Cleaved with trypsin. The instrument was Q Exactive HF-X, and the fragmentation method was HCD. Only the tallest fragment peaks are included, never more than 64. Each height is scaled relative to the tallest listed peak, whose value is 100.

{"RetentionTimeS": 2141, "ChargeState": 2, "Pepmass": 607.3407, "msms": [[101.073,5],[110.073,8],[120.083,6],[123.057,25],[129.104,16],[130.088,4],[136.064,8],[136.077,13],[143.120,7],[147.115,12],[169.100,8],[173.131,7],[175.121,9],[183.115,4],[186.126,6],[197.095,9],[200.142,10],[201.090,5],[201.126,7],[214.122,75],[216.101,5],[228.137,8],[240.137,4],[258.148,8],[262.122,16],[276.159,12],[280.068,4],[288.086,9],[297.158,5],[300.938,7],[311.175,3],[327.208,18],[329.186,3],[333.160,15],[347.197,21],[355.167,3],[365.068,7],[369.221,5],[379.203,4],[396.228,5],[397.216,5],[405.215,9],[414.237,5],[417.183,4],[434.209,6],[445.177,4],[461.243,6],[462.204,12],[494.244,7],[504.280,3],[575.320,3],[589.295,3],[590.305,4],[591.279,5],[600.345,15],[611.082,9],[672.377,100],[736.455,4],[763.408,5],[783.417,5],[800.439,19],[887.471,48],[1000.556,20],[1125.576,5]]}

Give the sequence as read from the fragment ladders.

Precursor at m/z 607.3407 and 2+, hence neutral mass 1212.667 Da.

Reading from the C-terminal end, the y series starts at water plus a proton (19.018):
y1 175.121: +156.103 = R
y3 405.215: +230.094 = a mass that would fit E + T, or M + V
y4 504.280: +99.065 = V
y5 575.320: +71.040 = A
y6 672.377: +97.057 = P
y7 800.439: +128.062 = Q
y8 887.471: +87.032 = S
y9 1000.556: +113.085 = L/I
Final y -> MH+: 213.12 = a mass that would fit G + R, or N + V

The b ladder begins at 1.007 (a proton) and is read from the N-terminus:
b2 214.122: +213.115 = a mass that would fit G + R, or N + V
b3 327.208: +113.086 = L/I
b4 414.237: +87.029 = S

That gives [213.115]LSQPAV[230.094]R; these steps do not settle the rest. L is written for L/I.

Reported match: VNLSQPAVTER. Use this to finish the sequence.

- VN: calculated 213.111, observed 213.115
- TE: calculated 230.090, observed 230.094
Its calculated mass is 1212.646 Da, and the precursor gives 1212.667.

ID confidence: secure, 99%
Fragment ions:
- 672.38: y6
- 214.12: b2
- 887.47: y8
- 1000.56: y9
- 800.44: y7
- 327.21: b3
- 200.14: int NL-CO
- 197.10: b2-NH3
- 405.22: y3
- 175.12: y1
- 169.10: int PA
- 228.14: int NL
- 201.13: int LS
- 173.13: int LS-CO
- 186.13: a2
- 396.23: b4-H2O
- 101.07: imm Q
- 414.24: b4
- 397.22: b4-NH3
- 216.10: int SQ
- 783.42: y7-NH3
- 297.16: int QPA
- 369.22: int PAVT
- 183.12: int LS-H2O
- 311.18: int LSQ-H2O
- 575.32: y5
- 504.28: y4
- 329.19: int LSQ